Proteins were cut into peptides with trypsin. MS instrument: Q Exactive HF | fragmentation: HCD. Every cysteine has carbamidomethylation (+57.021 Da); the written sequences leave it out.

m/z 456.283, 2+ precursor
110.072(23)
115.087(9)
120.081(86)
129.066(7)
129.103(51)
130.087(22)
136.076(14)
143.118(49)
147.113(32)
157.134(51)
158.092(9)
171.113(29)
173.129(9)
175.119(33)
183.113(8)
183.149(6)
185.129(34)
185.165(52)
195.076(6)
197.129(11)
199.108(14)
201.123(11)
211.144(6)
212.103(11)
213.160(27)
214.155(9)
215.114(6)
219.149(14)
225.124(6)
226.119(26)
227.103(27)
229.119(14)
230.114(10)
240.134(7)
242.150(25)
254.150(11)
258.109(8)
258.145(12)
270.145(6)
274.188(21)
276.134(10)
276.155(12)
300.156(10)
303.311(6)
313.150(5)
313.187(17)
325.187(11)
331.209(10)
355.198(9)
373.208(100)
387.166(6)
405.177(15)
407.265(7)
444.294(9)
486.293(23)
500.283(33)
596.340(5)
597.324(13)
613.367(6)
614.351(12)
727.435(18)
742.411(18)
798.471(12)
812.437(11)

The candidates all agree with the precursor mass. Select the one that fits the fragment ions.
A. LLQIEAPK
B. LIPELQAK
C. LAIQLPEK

C fits best. In terms of matched b and y ions, the counts are 2 for A, 2 for B and 8 for C.

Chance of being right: 99%
Peak identities:
- 129.103: y1-H2O
- 130.087: y1-NH3
- 147.113: y1
- 157.134: a2
- 185.129: b2
- 258.145: y2-H2O
- 276.155: y2
- 313.187: int. AIQ
- 355.198: y3-H2O
- 373.208: y3
- 486.293: y4
- 596.340: y5-H2O
- 597.324: y5-NH3
- 614.351: y5
- 727.435: y6
- 798.471: y7